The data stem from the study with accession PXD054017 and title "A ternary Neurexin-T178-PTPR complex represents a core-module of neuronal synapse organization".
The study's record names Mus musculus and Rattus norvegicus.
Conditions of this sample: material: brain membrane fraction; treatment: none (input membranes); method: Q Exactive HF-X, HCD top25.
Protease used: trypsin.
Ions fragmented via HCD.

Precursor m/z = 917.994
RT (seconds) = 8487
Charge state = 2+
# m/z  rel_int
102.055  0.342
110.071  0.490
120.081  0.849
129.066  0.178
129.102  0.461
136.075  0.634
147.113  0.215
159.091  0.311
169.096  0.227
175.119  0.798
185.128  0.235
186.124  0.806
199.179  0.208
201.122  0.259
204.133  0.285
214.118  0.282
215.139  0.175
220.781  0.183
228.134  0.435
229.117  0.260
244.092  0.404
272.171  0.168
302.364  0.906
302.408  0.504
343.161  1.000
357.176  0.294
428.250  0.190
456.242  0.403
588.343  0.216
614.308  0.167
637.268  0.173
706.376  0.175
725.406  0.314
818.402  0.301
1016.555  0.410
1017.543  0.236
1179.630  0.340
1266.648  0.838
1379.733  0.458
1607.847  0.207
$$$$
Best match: VQDLISYVVNMGLIDR
Conf.: near certain
PTMs: none
Backbone bonds with an ion: 7 of 15
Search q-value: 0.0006
Precursor neutral mass: 1833.973 Da
Residues whose order the peaks leave open: V1-Q2, V8-D15
Annotation: 136.08: imm Y, 175.12: y1, 228.13: b2, 343.16: b3, 357.18: internal QDL, 428.25: a4, 456.24: b4, 1016.56: y9, 1017.54: y9 M+1, 1179.63: y10, 1266.65: y11, 1379.73: y12, 1607.85: y14